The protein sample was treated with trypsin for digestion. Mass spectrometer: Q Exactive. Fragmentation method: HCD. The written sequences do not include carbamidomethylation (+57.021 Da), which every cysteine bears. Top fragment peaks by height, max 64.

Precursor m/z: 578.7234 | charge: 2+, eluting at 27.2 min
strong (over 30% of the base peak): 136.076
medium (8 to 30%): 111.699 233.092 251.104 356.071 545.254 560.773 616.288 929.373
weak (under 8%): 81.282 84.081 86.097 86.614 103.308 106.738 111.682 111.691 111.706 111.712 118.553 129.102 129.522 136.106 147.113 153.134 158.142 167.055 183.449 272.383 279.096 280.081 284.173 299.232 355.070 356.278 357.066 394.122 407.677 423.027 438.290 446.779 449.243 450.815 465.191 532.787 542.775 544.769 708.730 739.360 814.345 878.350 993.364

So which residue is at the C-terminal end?
That is lysine (K).

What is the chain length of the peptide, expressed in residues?
The peptide is 9 residues long.

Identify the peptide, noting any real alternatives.
YDDM[Oxidation]ATCMK[Label:13C(6)] (confidence 0.99)

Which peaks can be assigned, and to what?
136.076 [Imm-Y] | 136.106 [y1-NH3] | 153.134 [y1] | 251.104 [a2] | 279.096 [b2] | 284.173 [y2] | 394.122 [b3] | 545.254 [y4] | 616.288 [y5] | 878.350 [y7] | 929.373 [y8-CH4SO] | 993.364 [y8]

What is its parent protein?
14-3-3 protein theta (Ywhaq, P68254), residues 19 to 27.

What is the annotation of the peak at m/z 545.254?
The peak at m/z 545.254 is assigned to y4, which represents the last 4 residues (TCMK), charge 1+.